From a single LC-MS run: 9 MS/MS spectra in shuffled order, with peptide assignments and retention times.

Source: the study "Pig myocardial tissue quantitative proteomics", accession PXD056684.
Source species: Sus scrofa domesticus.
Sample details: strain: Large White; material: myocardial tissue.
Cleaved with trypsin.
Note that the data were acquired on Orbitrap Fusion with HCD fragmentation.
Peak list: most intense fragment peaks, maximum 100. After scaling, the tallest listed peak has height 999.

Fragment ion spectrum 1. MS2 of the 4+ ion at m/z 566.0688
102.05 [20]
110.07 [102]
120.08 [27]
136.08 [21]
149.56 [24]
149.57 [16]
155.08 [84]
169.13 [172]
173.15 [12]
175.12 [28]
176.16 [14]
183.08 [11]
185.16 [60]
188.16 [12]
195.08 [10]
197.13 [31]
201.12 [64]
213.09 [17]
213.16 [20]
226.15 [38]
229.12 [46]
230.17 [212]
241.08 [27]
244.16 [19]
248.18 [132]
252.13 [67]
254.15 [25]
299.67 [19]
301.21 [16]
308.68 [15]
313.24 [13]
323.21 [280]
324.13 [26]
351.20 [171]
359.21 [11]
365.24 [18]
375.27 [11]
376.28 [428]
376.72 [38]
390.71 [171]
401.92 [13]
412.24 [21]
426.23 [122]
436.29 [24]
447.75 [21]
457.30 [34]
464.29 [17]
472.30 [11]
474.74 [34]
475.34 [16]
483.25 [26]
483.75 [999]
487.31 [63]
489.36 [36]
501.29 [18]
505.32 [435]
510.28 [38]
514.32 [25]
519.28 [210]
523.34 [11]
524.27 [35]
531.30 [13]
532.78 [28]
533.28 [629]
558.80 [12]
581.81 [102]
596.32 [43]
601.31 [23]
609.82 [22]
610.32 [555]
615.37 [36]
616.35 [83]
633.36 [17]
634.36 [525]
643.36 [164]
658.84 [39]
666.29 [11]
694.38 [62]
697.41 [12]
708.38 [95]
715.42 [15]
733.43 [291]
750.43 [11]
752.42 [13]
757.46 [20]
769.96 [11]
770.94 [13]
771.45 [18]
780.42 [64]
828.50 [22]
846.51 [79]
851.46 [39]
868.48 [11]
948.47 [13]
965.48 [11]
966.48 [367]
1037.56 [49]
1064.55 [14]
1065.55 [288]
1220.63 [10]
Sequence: [+229.1629]-AGVGEHADVPGPVIVEEK[+229.1629]
P(correct): 99%
Could also be: none found
Annotation: 102.05 is imm(E); 110.07 is imm(H); 155.08 is internal PG; 169.13 is internal VP-CO; 185.16 is internal VI-CO; 197.13 is internal VP; 201.12 is internal VE-CO; 213.16 is internal VI; 229.12 is internal VE; 230.17 is tag ion; 244.16 is y2-H2O++; 252.13 is internal PGP; 254.15 is internal VPG; 301.21 is b1+; 308.68 is y3-H2O++; 324.13 is internal GEH; 351.20 is internal VPGP; 376.28 is y1+; 390.71 is b6++; 426.23 is b7++; 457.30 is b3+; 464.29 is y6-H2O++; 474.74 is b8-H2O++; 483.75 is b8++; 487.31 is y2-H2O+; 505.32 is y2+; 514.32 is b4+; 524.27 is b9-H2O++; 533.28 is b9++; 581.81 is b10++; 601.31 is b11-H2O++; 610.32 is b11++; 615.37 is a5+; 616.35 is y3-H2O+; 634.36 is y3+; 643.36 is b5+; 658.84 is b12++; 708.38 is b13++; 715.42 is y4-H2O+; 733.43 is y4+; 752.42 is a6+; 780.42 is b6+; 828.50 is y5-H2O+; 846.51 is y5+; 851.46 is b7+; 948.47 is b8-H2O+; 966.48 is b8+; 1037.56 is a9+; 1065.55 is b9+
RT (min): 89.5

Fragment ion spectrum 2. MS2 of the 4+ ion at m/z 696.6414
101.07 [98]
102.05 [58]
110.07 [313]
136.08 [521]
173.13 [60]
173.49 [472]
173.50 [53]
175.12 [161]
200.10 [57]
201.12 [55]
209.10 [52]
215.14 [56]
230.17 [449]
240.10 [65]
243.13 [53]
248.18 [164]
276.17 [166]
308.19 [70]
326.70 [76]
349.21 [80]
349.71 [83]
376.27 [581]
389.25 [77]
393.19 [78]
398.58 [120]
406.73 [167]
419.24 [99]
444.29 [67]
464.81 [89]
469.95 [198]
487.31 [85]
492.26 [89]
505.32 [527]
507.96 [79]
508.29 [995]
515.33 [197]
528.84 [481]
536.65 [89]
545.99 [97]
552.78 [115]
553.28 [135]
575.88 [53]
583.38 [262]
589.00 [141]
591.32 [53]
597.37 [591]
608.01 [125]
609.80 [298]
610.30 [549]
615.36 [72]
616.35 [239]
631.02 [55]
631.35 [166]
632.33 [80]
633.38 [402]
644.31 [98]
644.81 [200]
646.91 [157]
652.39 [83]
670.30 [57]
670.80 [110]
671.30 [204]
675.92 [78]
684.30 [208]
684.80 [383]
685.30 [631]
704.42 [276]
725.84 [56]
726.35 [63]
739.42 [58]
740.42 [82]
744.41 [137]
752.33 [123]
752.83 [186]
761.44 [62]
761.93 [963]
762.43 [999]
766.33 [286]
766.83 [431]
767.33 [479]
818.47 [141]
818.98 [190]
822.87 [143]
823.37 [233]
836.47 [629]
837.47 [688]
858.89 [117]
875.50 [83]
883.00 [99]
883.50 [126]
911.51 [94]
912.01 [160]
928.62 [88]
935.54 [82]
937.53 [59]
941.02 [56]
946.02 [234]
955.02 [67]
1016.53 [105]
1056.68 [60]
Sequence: [+229.1629]-VK[+229.1629]LEQHVDDLEGSLEQEK[+229.1629]
P(correct): 99%
Could also be: none found
Annotation: 101.07 is imm(Q); 102.05 is imm(E); 110.07 is imm(H); 173.13 is internal SL-CO; 201.12 is internal SL; 215.14 is internal LE-CO; 230.17 is tag ion; 243.13 is internal LE; 308.19 is y3-H2O++; 376.27 is y1+; 398.58 is b6+++; 464.81 is b4++; 469.95 is b8+++; 487.31 is y2-H2O+; 505.32 is y2+; 508.29 is b9+++; 528.84 is b5++; 545.99 is b10+++; 589.00 is b11+++; 597.37 is b6++; 608.01 is b12+++; 615.36 is y3-H2O+; 616.35 is y3-NH3+; 631.35 is y9++; 633.38 is y3+; 646.91 is b7++; 704.42 is b8++; 744.41 is y4-H2O+; 761.93 is b9++; 762.43 is b9++ 13C; 818.47 is b10++; 818.98 is b10++ 13C; 875.50 is y5+; 883.00 is b11++; 883.50 is b11++ 13C; 911.51 is b12++; 912.01 is b12++ 13C; 928.62 is b4+; 946.02 is b13-H2O++; 955.02 is b13++; 1056.68 is b5+
RT (min): 107.6

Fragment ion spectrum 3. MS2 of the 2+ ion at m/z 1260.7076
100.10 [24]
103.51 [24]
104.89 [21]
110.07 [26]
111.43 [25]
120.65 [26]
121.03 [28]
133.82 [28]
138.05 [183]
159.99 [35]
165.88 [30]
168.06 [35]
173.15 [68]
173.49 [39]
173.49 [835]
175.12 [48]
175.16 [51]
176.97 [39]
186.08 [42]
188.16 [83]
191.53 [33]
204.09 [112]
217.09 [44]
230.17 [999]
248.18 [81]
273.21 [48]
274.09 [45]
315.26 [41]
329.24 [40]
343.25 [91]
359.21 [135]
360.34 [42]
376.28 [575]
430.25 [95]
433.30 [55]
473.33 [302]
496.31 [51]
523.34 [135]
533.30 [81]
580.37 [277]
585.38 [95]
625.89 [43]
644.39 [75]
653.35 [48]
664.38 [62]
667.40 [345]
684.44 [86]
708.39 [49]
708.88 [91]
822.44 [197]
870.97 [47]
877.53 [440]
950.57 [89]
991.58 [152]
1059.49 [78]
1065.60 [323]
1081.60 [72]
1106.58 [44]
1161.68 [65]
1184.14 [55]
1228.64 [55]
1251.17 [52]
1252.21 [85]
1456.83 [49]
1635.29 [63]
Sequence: [+229.1629]-EAYK[+229.1629]DFFGINPISGFK[+229.1629]
P(correct): 99%
Could also be: none found
Annotation: 230.17 is tag ion; 359.21 is b1+; 376.28 is y1+; 430.25 is b2+; 523.34 is y2+; 580.37 is y3+; 667.40 is y4+; 708.88 is b8++; 822.44 is b10++; 870.97 is b11++; 877.53 is y6+; 950.57 is b4+; 991.58 is y7+; 1065.60 is b5+; 1081.60 is y15++; 1161.68 is y9+; 1252.21 is precursor-NH3++
RT (min): 208.7

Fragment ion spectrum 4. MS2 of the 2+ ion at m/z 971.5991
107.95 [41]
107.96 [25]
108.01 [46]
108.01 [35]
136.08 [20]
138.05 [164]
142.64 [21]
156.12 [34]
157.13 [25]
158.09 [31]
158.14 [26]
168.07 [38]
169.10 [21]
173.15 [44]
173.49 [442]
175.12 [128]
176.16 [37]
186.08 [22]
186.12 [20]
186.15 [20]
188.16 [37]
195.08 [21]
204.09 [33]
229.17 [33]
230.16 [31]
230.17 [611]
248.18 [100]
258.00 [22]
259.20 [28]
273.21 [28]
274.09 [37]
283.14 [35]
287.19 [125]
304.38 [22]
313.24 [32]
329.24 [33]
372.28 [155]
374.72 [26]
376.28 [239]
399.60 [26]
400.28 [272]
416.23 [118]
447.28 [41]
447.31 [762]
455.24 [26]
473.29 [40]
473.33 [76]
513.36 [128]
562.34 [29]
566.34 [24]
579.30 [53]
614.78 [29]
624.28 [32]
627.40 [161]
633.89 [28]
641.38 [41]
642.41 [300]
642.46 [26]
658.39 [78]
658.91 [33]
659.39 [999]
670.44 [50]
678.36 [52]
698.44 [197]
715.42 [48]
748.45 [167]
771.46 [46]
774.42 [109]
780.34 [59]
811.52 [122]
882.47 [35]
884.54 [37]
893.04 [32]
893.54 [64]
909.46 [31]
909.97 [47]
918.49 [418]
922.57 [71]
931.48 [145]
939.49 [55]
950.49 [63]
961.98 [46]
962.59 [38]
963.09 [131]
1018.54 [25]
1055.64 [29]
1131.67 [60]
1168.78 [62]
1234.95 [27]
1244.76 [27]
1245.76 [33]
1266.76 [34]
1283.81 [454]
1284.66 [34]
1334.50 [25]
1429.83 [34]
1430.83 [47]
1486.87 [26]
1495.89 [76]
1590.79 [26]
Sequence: [+229.1629]-GIINAIK[+229.1629]DPDAK[+229.1629]
P(correct): 99%
Could also be: none found
Annotation: 230.17 is tag ion; 259.20 is a1+; 287.19 is b1+; 372.28 is a2+; 376.28 is y1+; 400.28 is b2+; 447.31 is y2+; 473.29 is internal K[+229.1629]D; 513.36 is b3+; 562.34 is y3+; 566.34 is y6++; 627.40 is b4+; 633.89 is b8-NH3++; 641.38 is y4-H2O+; 642.41 is b8++; 659.39 is y4+; 670.44 is a5+; 698.44 is b5+; 715.42 is y9++; 748.45 is b10++; 774.42 is y5+; 811.52 is b6+; 962.59 is precursor-H2O++; 963.09 is precursor-NH3++; 1131.67 is y6+; 1168.78 is b7+; 1244.76 is y7+; 1245.76 is y7+ 13C; 1283.81 is b8+; 1495.89 is b10+
RT (min): 100.0

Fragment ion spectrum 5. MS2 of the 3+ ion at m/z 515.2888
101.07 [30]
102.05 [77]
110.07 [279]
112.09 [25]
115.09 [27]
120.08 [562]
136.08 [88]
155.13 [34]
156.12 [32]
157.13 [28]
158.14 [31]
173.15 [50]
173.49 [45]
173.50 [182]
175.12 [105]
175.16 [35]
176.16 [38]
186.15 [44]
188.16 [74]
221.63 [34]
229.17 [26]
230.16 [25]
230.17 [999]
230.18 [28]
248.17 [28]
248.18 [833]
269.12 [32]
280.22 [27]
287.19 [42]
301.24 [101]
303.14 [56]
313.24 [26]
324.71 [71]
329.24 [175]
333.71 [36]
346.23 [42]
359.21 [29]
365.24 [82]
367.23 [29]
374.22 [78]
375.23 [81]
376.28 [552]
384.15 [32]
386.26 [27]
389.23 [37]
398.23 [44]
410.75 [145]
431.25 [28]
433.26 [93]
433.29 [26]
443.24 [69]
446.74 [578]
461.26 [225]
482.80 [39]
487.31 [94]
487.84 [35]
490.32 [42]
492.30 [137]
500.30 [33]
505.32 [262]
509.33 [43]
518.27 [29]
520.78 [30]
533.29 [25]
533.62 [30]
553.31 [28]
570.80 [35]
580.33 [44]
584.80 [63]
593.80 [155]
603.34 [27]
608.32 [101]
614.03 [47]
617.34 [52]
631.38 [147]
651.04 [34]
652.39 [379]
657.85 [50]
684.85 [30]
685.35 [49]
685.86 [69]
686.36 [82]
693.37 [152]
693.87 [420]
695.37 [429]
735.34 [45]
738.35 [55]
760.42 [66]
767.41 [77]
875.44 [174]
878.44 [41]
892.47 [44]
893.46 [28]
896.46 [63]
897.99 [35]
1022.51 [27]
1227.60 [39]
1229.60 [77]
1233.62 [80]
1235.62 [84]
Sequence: [+229.1629]-VYREDFEK[+229.1629]
P(correct): 99%
Could also be: none found
Annotation: 102.05 is imm(E); 112.09 is imm(R-NH3); 120.08 is imm(F); 136.08 is imm(Y); 230.17 is tag ion; 301.24 is a1+; 324.71 is b3++; 329.24 is b1+; 376.28 is y1+; 389.23 is b4++; 446.74 is b5++; 487.31 is y2-H2O+; 492.30 is b2+; 505.32 is y2+; 518.27 is y6-NH3++; 584.80 is b7++; 608.32 is y7++; 631.38 is b3-NH3+; 652.39 is y3+; 760.42 is b4-NH3+; 767.41 is y4+; 875.44 is b5-NH3+; 878.44 is y5-H2O+; 892.47 is b5+; 896.46 is y5+; 1022.51 is b6-NH3+
RT (min): 50.7

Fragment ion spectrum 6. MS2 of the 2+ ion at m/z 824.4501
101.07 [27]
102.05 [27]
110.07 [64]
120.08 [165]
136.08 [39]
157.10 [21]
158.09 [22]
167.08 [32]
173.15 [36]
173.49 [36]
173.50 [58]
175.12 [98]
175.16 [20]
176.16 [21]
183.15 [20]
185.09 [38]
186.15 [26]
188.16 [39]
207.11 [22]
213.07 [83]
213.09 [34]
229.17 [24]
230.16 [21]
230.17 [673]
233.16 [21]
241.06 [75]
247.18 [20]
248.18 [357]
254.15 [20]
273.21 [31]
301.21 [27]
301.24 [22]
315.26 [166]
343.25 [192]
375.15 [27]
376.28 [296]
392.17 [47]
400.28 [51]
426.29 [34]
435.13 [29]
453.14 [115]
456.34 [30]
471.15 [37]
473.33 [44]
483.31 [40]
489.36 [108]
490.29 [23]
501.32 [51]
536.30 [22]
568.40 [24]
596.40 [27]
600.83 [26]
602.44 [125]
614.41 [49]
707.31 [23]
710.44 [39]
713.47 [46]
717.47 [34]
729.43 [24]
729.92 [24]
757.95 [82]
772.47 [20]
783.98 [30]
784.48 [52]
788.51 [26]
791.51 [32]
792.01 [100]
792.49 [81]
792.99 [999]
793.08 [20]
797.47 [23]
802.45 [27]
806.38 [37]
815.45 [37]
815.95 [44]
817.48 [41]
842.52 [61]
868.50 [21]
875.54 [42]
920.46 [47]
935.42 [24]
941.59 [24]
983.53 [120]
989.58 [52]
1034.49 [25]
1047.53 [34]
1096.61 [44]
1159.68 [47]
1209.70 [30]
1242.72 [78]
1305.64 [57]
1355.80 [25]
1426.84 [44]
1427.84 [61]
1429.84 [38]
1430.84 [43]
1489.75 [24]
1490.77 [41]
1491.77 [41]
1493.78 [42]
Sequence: [+229.1629]-LGTLVEVSVEC[+57.0215]GR
P(correct): 99%
Could also be: none found
Annotation: 102.05 is imm(E); 158.09 is y1-NH3+; 175.12 is y1+; 230.17 is tag ion; 315.26 is a1+; 343.25 is b1+; 375.15 is y3-NH3+; 392.17 is y3+; 400.28 is b2+; 473.33 is a3+; 483.31 is b3-H2O+; 501.32 is b3+; 596.40 is b4-H2O+; 614.41 is b4+; 707.31 is y6+; 713.47 is b5+; 806.38 is y7+; 815.45 is precursor-H2O++; 815.95 is precursor-H2O++ 13C; 842.52 is b6+; 935.42 is y8+; 941.59 is b7+; 1034.49 is y9+; 1305.64 is y12+
RT (min): 147.4

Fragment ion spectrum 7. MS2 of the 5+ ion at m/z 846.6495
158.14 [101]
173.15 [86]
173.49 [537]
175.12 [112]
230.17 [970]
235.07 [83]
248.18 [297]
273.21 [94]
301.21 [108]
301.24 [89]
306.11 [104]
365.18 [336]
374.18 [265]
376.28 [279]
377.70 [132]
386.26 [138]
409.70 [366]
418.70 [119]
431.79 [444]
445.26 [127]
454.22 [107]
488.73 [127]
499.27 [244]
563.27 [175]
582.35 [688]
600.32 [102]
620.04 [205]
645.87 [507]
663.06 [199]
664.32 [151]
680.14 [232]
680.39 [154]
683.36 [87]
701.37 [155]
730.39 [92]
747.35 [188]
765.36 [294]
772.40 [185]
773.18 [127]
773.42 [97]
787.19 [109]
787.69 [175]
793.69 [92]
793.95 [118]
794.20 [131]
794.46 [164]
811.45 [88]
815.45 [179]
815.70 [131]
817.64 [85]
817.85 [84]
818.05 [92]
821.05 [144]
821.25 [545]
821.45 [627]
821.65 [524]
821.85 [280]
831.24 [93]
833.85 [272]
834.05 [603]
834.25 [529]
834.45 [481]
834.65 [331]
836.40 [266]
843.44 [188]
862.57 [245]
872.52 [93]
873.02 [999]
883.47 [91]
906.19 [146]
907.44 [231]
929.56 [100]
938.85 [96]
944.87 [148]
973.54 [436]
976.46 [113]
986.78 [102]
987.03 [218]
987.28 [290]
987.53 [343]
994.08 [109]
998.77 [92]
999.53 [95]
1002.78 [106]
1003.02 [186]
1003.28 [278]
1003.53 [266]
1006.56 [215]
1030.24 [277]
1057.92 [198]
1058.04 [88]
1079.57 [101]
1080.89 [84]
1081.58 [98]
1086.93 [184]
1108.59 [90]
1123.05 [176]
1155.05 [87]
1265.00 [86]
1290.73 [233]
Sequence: [+229.1629]-AM[+15.9949]DTTAASM[+15.9949]AVSDEK[+229.1629]QDEIPK[+229.1629]PSEDK[+229.1629]EK[+229.1629]
P(correct): 99%
Could also be: none found
Annotation: 230.17 is tag ion; 273.21 is a1+; 301.21 is b1+; 306.11 is internal ASM[+15.9949]; 376.28 is y1+; 431.79 is y3++; 499.27 is b3-CH4SO+; 563.27 is b3+; 582.35 is y9+++; 600.32 is b4-CH4SO+; 620.04 is y10+++; 645.87 is y7++; 663.06 is y11+++; 664.32 is b4+; 701.37 is b5-CH4SO+; 730.39 is internal DEK[+229.1629]Q; 747.35 is b5-H2O+; 765.36 is b5+; 772.40 is b6-CH4SO+; 833.85 is precursor-CH4SO^5; 834.05 is precursor-CH4SO^5 13C; 834.25 is precursor-CH4SO^5 13C2; 834.45 is precursor-CH4SO^5 13C3; 836.40 is b6+; 843.44 is b7-CH4SO+; 862.57 is y3+; 873.02 is y9++; 883.47 is internal PK[+229.1629]PSED; 906.19 is y15+++; 907.44 is b7+; 929.56 is y10++; 973.54 is y17+++; 976.46 is b8-H2O+; 994.08 is y11++; 1006.56 is y18+++; 1030.24 is y19+++; 1290.73 is y7+
RT (min): 71.9

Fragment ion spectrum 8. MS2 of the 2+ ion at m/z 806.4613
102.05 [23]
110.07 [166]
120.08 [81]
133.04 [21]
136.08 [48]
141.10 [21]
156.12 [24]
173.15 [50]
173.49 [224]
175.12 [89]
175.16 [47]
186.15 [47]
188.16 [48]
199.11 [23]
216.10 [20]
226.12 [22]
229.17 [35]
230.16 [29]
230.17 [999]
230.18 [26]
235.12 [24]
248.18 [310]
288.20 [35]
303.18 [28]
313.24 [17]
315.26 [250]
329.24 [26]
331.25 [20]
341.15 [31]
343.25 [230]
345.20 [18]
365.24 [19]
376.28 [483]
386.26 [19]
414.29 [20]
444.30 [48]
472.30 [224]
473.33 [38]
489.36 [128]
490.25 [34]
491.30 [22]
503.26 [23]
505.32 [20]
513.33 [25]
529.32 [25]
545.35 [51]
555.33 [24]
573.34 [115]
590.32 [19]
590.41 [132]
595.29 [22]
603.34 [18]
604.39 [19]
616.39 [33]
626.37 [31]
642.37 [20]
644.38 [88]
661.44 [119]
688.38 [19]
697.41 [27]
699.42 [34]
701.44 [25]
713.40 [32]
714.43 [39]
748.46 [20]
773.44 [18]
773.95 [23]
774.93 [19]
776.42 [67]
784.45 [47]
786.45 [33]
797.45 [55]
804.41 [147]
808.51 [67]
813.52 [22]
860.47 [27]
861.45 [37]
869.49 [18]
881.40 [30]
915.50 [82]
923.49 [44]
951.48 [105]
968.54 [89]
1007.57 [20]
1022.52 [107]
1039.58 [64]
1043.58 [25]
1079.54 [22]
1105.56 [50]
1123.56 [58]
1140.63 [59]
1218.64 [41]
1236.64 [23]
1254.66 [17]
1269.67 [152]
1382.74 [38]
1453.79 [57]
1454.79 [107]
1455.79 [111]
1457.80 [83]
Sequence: [+229.1629]-IETAC[+57.0215]FATIK[+229.1629]
P(correct): 99%
Could also be: none found
Annotation: 102.05 is imm(E); 120.08 is imm(F); 133.04 is imm(C(cam)); 230.17 is tag ion; 315.26 is a1+; 343.25 is b1+; 376.28 is y1+; 444.30 is a2+; 472.30 is b2+; 489.36 is y2+; 545.35 is a3+; 555.33 is b3-H2O+; 573.34 is b3+; 590.41 is y3+; 616.39 is a4+; 626.37 is b4-H2O+; 644.38 is b4+; 661.44 is y4+; 776.42 is a5+; 797.45 is precursor-H2O++; 804.41 is b5+; 808.51 is y5+; 923.49 is a6+; 951.48 is b6+; 968.54 is y6+; 1022.52 is b7+; 1039.58 is y7+; 1105.56 is b8-H2O+; 1123.56 is b8+; 1140.63 is y8+; 1218.64 is b9-H2O+; 1236.64 is b9+; 1269.67 is y9+
Further peaks fit a co-eluting peptide: [+229.1629]-INLESEPQDVNYFEHK[+229.1629] (3+, m/z 807.42): 513.33 is y2+; 642.37 is y3+; 699.42 is b4+; 786.45 is b5+; 915.50 is b6+
RT (min): 123.4

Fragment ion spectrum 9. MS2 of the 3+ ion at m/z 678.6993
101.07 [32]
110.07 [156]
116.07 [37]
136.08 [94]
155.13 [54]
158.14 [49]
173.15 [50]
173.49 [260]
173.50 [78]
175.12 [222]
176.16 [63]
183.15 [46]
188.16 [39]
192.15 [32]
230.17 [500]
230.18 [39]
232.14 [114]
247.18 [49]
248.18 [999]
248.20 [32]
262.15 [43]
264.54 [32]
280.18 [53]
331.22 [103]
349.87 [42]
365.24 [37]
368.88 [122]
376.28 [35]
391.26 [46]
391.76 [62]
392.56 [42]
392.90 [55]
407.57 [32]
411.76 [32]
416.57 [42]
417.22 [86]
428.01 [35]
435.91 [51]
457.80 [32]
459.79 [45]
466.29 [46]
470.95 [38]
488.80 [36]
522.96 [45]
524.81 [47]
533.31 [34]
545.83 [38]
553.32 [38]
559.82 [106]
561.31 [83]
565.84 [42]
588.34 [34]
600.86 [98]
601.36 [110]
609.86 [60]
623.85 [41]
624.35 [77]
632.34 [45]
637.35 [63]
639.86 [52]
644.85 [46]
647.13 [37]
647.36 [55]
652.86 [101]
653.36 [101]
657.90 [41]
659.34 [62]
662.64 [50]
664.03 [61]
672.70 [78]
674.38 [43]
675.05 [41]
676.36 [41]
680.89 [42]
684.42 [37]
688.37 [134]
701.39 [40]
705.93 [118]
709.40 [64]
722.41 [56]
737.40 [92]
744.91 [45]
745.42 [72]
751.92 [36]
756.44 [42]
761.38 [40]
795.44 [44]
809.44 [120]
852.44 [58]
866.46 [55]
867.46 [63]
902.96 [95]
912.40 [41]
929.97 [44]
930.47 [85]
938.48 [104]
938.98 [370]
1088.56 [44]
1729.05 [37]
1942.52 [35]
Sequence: [+229.1629]-TTEAEK[+229.1629]QELENQR
P(correct): 99%
Could also be: none found
Annotation: 101.07 is imm(Q); 175.12 is y1+; 230.17 is tag ion; 331.22 is b1+; 417.22 is y3+; 533.31 is a3+; 559.82 is b6++; 561.31 is b3+; 623.85 is b7++; 632.34 is b4+; 637.35 is y8++; 659.34 is y5+; 672.70 is precursor-H2O+++; 688.37 is b8++; 737.40 is y10++; 744.91 is b9++; 745.42 is b9++ 13C; 761.38 is b5+; 809.44 is b10++; 852.44 is y12++; 866.46 is b11++
RT (min): 32.2